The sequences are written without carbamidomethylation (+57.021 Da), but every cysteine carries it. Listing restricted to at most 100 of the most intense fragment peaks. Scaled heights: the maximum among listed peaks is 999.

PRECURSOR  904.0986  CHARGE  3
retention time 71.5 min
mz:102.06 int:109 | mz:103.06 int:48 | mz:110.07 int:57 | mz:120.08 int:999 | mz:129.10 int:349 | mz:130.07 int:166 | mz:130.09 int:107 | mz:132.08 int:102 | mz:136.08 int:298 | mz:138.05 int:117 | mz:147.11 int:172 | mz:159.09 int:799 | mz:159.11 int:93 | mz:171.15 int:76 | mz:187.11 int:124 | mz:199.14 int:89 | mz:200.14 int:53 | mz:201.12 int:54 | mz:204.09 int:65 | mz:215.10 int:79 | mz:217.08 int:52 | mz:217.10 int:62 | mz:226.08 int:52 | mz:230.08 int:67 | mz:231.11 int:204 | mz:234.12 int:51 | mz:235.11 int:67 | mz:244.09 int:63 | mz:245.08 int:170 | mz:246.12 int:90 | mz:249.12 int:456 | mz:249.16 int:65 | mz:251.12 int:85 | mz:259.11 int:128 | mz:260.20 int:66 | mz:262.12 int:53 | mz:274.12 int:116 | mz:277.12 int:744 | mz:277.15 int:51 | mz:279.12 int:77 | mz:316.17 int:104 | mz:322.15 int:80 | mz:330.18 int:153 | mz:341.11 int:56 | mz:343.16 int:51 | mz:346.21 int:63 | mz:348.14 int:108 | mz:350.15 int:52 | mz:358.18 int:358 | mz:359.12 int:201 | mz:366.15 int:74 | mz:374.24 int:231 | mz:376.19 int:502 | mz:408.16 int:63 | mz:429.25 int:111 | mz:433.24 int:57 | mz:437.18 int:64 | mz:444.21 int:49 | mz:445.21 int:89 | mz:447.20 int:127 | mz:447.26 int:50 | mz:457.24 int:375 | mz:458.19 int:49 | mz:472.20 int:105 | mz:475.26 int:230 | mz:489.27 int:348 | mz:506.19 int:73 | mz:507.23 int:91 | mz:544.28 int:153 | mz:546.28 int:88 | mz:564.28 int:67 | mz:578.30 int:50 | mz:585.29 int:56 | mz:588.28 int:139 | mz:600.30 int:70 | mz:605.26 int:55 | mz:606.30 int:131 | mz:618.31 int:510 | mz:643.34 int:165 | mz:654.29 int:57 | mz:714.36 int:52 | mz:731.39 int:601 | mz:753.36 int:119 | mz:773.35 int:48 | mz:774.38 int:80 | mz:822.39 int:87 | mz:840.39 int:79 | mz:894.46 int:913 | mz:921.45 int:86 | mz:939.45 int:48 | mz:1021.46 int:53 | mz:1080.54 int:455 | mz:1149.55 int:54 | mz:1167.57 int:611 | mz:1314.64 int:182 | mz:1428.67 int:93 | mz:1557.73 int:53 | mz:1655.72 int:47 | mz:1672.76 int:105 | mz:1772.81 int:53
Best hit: EFVVMFSVVDENFSWYLEDNIK
Certainty: 99%
Mods: none
Calculated mass: 2709.2673 Da
Intensity explained: 85%
Cleavages seen: 19 of 21
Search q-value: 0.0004
Protein: Ceruloplasmin (CP, P00450)
Organism: Homo sapiens
Measured neutral mass: 2709.274 Da
Ions assigned:
| m/z | ion |
|---|---|
| 147.11 | y_1 |
| 260.20 | y_2 |
| 374.24 | y_3 |
| 489.27 | y_4 |
| 618.31 | y_5 |
| 731.39 | y_6 |
| 894.46 | y_7 |
| 1080.54 | y_8 |
| 1167.57 | y_9 |
| 1314.64 | y_10 |
| 1428.67 | y_11 |
| 1557.73 | y_12 |
| 1672.76 | y_13 |
| 277.12 | b_2 |
| 376.19 | b_3 |
| 475.26 | b_4 |
| 606.30 | b_5 |
| 753.36 | b_6 |
| 840.39 | b_7 |
| 129.10 | y_1-H2O |
| 130.09 | y_1-NH3 |
| 600.30 | y_5-H2O |
| 714.36 | y_6-NH3 |
| 1149.55 | y_9-H2O |
| 1655.72 | y_13-NH3 |
| 259.11 | b_2-H2O |
| 358.18 | b_3-H2O |
| 457.24 | b_4-H2O |
| 588.28 | b_5-H2O |
| 822.39 | b_7-H2O |
| 921.45 | b_8-H2O |
| 102.06 | a_1 |
| 249.12 | a_2 |
| 447.26 | a_4 |
| 578.30 | a_5 |
| 159.11 | SV-CO internal |
| 171.15 | VV-CO internal |
| 187.11 | SV internal |
| 199.14 | VV internal |
| 215.10 | VD internal |
| 217.08 | DE-CO internal |
| 217.10 | FS-H2O internal |
| 226.08 | EN-H2O internal |
| 230.08 | DN internal |
| 231.11 | VM internal |
| 234.12 | NF-CO internal |
| 235.11 | FS internal |
| 244.09 | EN internal |
| 245.08 | DE internal |
| 246.12 | SW-CO internal |
| 249.16 | YL-CO internal |
| 251.12 | MF-CO internal |
| 262.12 | NF internal |
| 274.12 | SW internal |
| 277.15 | YL internal |
| 279.12 | MF internal |
| 322.15 | WY-CO internal |
| 341.11 | DEN-H2O internal |
| 343.16 | DNI internal |
| 346.21 | FVV internal |
| 348.14 | MFS-H2O internal |
| 350.15 | WY internal |
| 359.12 | DEN internal |
| 366.15 | MFS internal |
| 433.24 | FSVV internal |
| 437.18 | SWY internal |
| 458.19 | VDEN internal |
| 472.20 | LEDN internal |
| 506.19 | DENF internal |
| 120.08 | immonium F |
| 136.08 | immonium Y |
| 159.09 | immonium W |

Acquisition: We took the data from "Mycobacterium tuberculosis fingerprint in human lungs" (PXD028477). Species listed for the study: Homo sapiens and Mycobacterium tuberculosis H37Rv. EBC lyophilised; 35 µg protein in 5% SDS, TCEP/chloroacetamide, S-Trap trypsin digestion; nanoLC C18 50 cm, 60 min gradient, Q Exactive HF-X DDA top12 HCD; Mascot search against human and M. tuberculosis H37Rv. Conditions of this sample: material: exhaled breath condensate; extract: total protein, trypsin digest. Proteins were proteolysed with trypsin. The instrument in this experiment was Q Exactive HF-X.